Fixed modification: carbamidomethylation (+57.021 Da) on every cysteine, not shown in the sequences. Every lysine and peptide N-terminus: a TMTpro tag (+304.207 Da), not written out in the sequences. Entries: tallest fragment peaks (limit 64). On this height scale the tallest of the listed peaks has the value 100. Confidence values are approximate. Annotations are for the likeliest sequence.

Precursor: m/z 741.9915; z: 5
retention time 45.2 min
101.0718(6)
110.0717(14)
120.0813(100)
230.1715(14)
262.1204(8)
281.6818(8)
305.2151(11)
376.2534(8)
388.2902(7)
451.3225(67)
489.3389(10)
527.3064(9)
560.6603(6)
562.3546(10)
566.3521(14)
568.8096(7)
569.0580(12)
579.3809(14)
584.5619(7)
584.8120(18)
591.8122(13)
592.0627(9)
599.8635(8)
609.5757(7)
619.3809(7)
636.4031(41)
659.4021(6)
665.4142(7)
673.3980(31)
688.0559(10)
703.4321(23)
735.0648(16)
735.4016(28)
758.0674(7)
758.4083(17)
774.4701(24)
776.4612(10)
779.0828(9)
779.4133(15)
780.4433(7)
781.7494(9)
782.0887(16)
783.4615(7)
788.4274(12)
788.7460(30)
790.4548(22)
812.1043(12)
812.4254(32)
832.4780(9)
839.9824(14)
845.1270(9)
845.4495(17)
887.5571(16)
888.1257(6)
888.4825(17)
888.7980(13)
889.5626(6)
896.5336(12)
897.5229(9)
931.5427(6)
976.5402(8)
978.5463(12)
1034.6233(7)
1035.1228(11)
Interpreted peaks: 451.32 = y1 +K, 579.38 = y2 +Q, 636.40 = y3 +G, 783.46 = y4 +F, 897.52 = y5 +N, 832.48 = b5, 599.86 = b8(2+) +RPL, 673.40 = b9(2+) +F, 790.45 = b11(2+) +PH, 527.31 = b11(3+), 839.98 = b12(2+) +V, 896.53 = b13(2+) +L, 976.54 = b14(2+) +C, 735.06 = b16(3+) +HN, 812.10 = b18(3+) +CA, 845.13 = b19(3+) +V, 888.13 = b20(3+) +E, 562.35 = y2-NH3, 281.68 = y2-NH3(2+), 619.38 = y3-NH3, 262.12 = internal FN, 101.07 = imm(Q), 110.07 = imm(H), 120.08 = imm(F), 305.22 = intact tag, 735.40 = b16(3+) isotope
Call: EVLADRPLFPHVLCHNCAVEFNFGQK
Probability correct: 99%
PTMs: only the fixed ones
Formula: C155[13C]14H259N41[15N]4O44S2
Calculated monoisotopic mass: 3704.9205 Da
Precursor mass error: +0.2 ppm
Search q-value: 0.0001
Protein: Heterogeneous nuclear ribonucleoprotein U (Hnrnpu, Q8VEK3)
Protein positions: 413-438
Protein's organism: Mus musculus
Order not shown by the fragments: E1-D5, R6-L8, P10-H11, H15-N16, C17-A18
Looks chimeric with: AIVDALPPPCESACSLPTDVDK, charge 4, m/z 741.64; its peaks: 489.34 = b2, 566.35 = y2, 665.41 = y3, 703.43 = b4, 774.47 = b5, 780.44 = y4, 887.56 = b6, 978.55 = y6

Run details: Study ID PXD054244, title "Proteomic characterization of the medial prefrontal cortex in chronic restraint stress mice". The biological source of the sample is Mus musculus. The sample: material: medial prefrontal cortex. Digestion was done with trypsin. What were the spectra measured on? Orbitrap Fusion Lumos.